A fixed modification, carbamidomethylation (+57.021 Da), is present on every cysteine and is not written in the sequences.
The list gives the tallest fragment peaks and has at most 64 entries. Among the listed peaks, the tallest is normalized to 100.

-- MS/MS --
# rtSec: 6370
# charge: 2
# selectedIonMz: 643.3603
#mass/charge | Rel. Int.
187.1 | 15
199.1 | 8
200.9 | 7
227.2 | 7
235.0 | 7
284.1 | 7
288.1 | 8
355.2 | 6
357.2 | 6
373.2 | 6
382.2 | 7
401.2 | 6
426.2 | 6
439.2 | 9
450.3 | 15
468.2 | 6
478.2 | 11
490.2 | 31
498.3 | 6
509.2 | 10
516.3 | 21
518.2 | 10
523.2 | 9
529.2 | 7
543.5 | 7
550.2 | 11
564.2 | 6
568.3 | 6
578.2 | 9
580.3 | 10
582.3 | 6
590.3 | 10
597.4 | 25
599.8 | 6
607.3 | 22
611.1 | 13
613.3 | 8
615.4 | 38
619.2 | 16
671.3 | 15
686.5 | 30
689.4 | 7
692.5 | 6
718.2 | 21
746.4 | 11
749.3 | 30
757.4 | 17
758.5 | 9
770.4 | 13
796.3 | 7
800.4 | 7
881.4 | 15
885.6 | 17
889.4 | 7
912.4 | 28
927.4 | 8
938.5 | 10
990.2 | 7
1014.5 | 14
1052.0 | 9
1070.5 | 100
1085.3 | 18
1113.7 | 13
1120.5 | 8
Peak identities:
615.4,y5+
686.5,y6+
597.4,y5-H2O+
516.3,y4+
885.6,y8+
757.4,y7+
881.4,b9-H2O+
671.3,b7+
1014.5,y9+
1113.7,y10+
770.4,b8+
758.5,y7+ isotope
288.1,y2+
529.2,b5+
498.3,y4-H2O+
373.2,a4+
582.3,b6-H2O+
401.2,b4+
Best match: TAVEQAAVEVIR [secure, 99%]
Formula: C55H96N16O19; Monoisotopic mass: 1284.7038 Da; Precursor error: +1.8 ppm; Explained intensity: 31%; Bonds covered: 8 of 11

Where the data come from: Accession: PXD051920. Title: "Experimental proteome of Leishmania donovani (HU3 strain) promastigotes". The sample was obtained from Leishmania donovani. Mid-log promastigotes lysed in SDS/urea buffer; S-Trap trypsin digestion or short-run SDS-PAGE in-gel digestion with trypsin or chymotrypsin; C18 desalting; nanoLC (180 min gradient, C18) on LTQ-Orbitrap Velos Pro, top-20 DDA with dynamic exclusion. Conditions of this sample: strain: HU3; material: promastigote cells; time: mid-logarithmic growth phase; medium: RPMI with 10% fetal bovine serum and hemin. Protease for the digest: trypsin. MS instrument: LTQ Orbitrap Velos. Fragment m/z values are accurate only to about 0.5.